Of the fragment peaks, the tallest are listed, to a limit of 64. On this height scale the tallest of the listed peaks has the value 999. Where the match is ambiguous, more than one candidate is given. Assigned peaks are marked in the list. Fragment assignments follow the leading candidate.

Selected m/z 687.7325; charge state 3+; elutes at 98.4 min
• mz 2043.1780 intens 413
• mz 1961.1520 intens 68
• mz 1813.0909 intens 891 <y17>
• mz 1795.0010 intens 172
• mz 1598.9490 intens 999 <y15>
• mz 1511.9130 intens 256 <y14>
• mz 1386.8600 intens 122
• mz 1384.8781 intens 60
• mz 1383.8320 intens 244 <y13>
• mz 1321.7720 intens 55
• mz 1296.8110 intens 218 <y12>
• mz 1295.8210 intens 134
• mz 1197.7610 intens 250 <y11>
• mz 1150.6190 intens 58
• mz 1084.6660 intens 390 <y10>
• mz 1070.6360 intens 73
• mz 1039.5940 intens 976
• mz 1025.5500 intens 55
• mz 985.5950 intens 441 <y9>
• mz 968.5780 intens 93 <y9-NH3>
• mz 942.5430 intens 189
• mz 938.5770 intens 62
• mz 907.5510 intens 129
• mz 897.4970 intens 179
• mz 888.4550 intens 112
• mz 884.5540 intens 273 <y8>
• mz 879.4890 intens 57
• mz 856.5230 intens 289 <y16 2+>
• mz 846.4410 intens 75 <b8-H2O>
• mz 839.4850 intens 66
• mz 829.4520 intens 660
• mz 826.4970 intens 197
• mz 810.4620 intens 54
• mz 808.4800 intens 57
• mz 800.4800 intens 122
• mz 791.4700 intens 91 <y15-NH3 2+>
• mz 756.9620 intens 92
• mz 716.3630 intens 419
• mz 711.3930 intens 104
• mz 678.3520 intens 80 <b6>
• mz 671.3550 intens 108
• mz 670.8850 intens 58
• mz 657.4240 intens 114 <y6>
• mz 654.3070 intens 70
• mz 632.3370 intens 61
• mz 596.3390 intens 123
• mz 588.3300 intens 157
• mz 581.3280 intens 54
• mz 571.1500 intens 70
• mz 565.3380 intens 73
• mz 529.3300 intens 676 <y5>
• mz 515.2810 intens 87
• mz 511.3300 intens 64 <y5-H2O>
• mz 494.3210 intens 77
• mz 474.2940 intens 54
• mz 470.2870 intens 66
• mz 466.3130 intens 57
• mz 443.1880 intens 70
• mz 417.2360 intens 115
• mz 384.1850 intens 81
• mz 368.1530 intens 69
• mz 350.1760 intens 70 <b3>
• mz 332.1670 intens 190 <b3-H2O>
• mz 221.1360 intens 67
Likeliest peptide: TFTISQSVLVTNLKPATIK (99%)
Elemental formula: C94H161N23O28
Precursor error: -6.0 ppm
Matched intensity: 48%
Cleavages seen: 12 of 18
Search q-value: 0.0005
Protein: Alpha-2-macroglobulin-like protein 1 (A2ML1, A8K2U0)
Protein positions: 1416-1434
Measured neutral mass: 2060.176 Da
Cleavage: one end was not made by the enzyme
Residues whose order the peaks leave open: T1-F2, N12-L13, P15-K19

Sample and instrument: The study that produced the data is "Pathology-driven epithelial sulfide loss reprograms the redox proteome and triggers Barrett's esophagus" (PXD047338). Material from Homo sapiens was analysed. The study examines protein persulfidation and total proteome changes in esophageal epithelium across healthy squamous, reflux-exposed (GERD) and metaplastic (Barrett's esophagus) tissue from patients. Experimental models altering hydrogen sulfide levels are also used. Proteolytic enzyme: trypsin. The peptides were measured on timsTOF Pro 2.